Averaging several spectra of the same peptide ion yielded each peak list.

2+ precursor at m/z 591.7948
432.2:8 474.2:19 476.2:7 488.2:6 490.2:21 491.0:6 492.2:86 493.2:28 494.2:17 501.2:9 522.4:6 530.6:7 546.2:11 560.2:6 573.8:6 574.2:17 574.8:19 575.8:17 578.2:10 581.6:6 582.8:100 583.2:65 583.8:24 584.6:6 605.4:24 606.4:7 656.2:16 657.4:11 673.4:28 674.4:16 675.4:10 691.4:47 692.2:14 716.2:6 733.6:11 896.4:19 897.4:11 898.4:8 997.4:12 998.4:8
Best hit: GQTYQIPTM[+15.9949]K
Assignment confidence: confident, 99%
Molecular formula: C51H83N13O17S | Bond coverage: 4 of 9 | Order taken from the database: G1-Q2, Y4-Q5, P7-K10
Annotation: 432.2 = b4-18, 474.2 = y4-18, 492.2 = y4, 493.2 = y4 iso1, 560.2 = b5-18, 578.2 = b5, 582.8 = p-18^2, 605.4 = y5, 606.4 = y5 iso1, 673.4 = b6-18, 674.4 = b6-18 iso1, 691.4 = b6, 716.2 = y6-17, 896.4 = y7, 897.4 = y7 iso1, 997.4 = y8, 998.4 = y8 iso1

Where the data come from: The sample is from Danio rerio. MS2 fragmentation method: CID. The fragment scans are low resolution (about ±0.5 m/z).